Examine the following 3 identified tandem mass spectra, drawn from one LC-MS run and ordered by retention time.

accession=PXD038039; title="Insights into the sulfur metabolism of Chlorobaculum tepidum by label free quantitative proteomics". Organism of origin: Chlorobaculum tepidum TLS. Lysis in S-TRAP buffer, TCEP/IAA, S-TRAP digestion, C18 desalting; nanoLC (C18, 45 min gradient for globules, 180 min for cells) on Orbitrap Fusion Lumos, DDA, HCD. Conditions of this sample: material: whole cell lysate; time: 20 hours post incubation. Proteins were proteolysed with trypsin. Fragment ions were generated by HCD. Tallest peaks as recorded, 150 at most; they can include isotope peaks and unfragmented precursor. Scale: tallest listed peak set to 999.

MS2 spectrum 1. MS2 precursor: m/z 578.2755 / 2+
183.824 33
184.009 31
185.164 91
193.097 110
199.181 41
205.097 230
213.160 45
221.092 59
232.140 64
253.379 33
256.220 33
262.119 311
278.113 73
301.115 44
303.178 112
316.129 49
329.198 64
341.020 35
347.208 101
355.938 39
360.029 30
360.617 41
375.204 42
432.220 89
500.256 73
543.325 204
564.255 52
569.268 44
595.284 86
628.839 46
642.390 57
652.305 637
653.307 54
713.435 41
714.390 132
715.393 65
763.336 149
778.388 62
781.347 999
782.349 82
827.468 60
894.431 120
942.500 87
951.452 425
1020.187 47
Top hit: GFGIEGYEAGR
Probability: 99%
Interpreted peaks: 781.347 (y7) | 652.305 (y6) | 951.452 (y9) | 262.119 (b3) | 205.097 (b2) | 763.336 (y7-H2O) | 894.431 (y8) | 303.178 (y3) | 193.097 (GY-CO internal) | 347.208 (a4) | 432.220 (y4) | 595.284 (y5) | 782.349 (y7 iso1) | 232.140 (y2) | 221.092 (GY internal) | 653.307 (y6 iso1) | 569.268 (parent-H2O^2) | 375.204 (b4)

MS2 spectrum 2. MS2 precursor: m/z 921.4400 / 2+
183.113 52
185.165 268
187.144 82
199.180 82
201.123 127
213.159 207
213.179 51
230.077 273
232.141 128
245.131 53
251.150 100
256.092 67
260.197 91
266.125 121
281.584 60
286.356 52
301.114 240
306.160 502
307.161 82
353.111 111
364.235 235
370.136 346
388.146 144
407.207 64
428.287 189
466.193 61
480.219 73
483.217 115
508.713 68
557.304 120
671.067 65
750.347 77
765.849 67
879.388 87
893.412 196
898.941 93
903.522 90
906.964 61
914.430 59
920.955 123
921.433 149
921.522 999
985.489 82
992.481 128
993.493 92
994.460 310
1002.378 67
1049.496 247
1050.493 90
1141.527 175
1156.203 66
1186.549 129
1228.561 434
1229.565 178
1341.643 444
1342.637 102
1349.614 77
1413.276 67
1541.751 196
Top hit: NDASILSFTSWTTGEGR
Probability: 99%
Interpreted peaks: 1341.643 (y12) | 1228.561 (y11) | 370.136 (b4-H2O) | 994.460 (y9) | 230.077 (b2) | 301.114 (b3) | 1541.751 (y14) | 893.412 (y8) | 1229.565 (y11 iso1) | 1141.527 (y10) | 921.433 (parent^2) | 388.146 (b4) | 232.141 (y2) | 201.123 (SI internal) | 483.217 (b5-H2O) | 1342.637 (y12 iso1) | 183.113 (SI-H2O internal)

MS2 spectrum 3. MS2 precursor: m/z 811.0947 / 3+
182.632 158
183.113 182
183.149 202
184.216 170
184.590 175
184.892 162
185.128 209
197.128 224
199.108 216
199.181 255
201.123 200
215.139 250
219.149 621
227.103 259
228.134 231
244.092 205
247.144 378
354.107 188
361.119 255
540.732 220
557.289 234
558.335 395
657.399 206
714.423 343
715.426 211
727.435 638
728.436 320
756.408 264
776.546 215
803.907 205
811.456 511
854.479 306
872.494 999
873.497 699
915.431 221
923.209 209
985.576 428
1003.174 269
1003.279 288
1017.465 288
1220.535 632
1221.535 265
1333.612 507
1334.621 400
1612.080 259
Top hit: DEM(+15.99)ARPGATAFGIILGTGVGGGIVR
Probability: 90%
Interpreted peaks: 872.494 (y10) | 873.497 (y10 iso1) | 1220.535 (b12) | 1333.612 (b13) | 985.576 (y11) | 1334.621 (b13 iso1) | 558.335 (y6) | 714.423 (y8) | 854.479 (y10-H2O) | 1221.535 (b12 iso1) | 228.134 (GGI internal) | 715.426 (y8 iso1) | 657.399 (y7)